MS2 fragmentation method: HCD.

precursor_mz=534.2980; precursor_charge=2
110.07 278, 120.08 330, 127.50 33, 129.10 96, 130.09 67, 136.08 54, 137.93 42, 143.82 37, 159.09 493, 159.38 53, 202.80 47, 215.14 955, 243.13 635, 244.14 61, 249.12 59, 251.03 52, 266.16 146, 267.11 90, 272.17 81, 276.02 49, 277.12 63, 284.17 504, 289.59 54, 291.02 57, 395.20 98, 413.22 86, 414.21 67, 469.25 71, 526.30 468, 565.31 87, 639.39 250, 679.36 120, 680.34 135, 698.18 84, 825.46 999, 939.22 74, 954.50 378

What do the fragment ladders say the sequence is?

Converting the precursor at m/z 534.2980 (2+) to neutral mass gives 1066.581 Da.

Reading from the C-terminal end, the y series starts at water plus a proton (19.018):
y2 284.17: +265.15 = perhaps H + K (order unknown)
y3 413.22: +129.05 = E
y4 526.30: +113.08 = L/I
y5 639.39: +113.09 = L/I
y6 825.46: +186.07 = W
y7 954.50: +129.04 = E
From: last y ion; to: whole peptide (MH+); difference: 113.09 = L/I

Partial sequence: LEWLLE[gap 265.15]. L is written for L/I.

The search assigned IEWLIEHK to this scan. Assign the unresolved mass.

265.15: HK, 265.154 by calculation
Total: 1066.581 Da calculated, 1066.581 Da from the precursor.

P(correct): 0.99
Peak identities: 825.46: y6, 215.14: a2, 243.13: b2, 284.17: y2, 159.09: W immonium, 526.30: y4, 954.50: y7, 110.07: H immonium, 639.39: y5, 266.16: y2-H2O, 395.20: y3-H2O, 129.10: y1-H2O, 267.11: internal-EH, 413.22: y3, 130.09: y1-NH3